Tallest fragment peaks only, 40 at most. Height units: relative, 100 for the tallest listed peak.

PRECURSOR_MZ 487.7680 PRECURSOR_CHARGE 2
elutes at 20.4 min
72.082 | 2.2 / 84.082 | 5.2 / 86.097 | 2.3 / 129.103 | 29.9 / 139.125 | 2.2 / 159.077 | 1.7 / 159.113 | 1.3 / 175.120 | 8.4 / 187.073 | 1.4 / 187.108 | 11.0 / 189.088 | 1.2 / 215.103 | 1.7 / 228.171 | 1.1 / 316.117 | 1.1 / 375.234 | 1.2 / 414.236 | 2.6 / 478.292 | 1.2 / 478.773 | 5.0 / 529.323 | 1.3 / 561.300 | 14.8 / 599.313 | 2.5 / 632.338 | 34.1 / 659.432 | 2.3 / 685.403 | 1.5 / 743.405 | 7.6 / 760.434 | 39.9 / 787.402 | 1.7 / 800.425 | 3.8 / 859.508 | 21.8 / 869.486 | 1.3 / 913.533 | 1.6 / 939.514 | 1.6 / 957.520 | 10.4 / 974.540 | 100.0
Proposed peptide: DVKAGETVR, firm, 99%
Mods: none
Calculated mass: 973.5193 Da
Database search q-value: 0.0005
Source protein: Nuclear receptor corepressor 1 (NCOR1, O75376)
Position in protein: 1437-1445
Protein's organism: Homo sapiens
Measured neutral mass: 973.521 Da
Order not fixed by the main ion series: G5-E6, T7-V8
Matched peaks:
760.43	y7
632.34	y6
859.51	y8
561.30	y5
187.11	a2
175.12	y1
743.41	y7-17
84.08	immonium K-17
800.43	b8
414.24	b4
72.08	immonium V
159.08	internal GE-28
215.10	b2
187.07	internal GE
375.23	y3
228.17	internal VK

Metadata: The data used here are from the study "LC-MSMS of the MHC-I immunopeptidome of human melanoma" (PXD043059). The material is from Homo sapiens. Sample details: extract: MHC class I immunoprecipitated peptides. No protease was used to prepare these peptides. Which instrument? orbitrap.